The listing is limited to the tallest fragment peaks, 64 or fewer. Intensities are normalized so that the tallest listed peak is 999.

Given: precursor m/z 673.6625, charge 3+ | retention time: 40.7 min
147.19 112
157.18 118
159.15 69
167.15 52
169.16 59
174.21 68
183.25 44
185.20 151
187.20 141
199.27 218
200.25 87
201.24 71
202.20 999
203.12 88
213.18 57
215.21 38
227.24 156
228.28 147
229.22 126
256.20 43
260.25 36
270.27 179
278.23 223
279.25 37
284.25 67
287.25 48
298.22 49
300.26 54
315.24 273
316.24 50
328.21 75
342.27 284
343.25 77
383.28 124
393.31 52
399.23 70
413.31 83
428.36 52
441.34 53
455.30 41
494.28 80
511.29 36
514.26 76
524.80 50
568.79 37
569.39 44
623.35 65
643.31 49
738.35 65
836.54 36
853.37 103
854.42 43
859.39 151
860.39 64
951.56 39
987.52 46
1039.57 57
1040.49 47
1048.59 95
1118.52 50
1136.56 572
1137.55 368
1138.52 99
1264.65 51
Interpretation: SNIILDVKPWDDETDMK
Match probability: 99%
Not ruled out: n/a
Modifications: none
Chemical formula: C88H139N21O31S
Calculated mass: 2017.9667 Da
Precursor error: -0.5 ppm
Matched intensity: 52%
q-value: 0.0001
Source protein: Probable elongation factor 1-delta isoform X1 (409015, A0A7M7IGZ1)
Protein positions: 341-357
Precursor neutral mass: 2017.966 Da
Explained peaks: y1+ = 147.19, y2+ = 278.23, y3+ = 393.31, y4+ = 494.28, y5+ = 623.35, y6+ = 738.35, y7+ = 853.37, y8+ = 1039.57, y9+ = 1136.56, y9++ = 568.79, y10+ = 1264.65, b2+ = 202.20, b3+ = 315.24, b4+ = 428.36, y2-H2O+ = 260.25, y8-H2O++ = 511.29, y9-H2O+ = 1118.52, b2-NH3+ = 185.20, b3-NH3+ = 298.22, a2+ = 174.21, a3+ = 287.25, W immonium = 159.15, y7+ isotope = 854.42, y8+ isotope = 1040.49, y9+ isotope = 1137.55

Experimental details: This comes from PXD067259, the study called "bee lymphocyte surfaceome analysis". The material is from Apis mellifera. Recorded for this sample: material: hemocytes; extract: cell-surface tryptic shaving peptides. Enzyme: trypsin. The fragmentation method was HCD, and the measurements were made on Orbitrap Exploris 240. The fragment scans are low resolution (about ±0.5 m/z).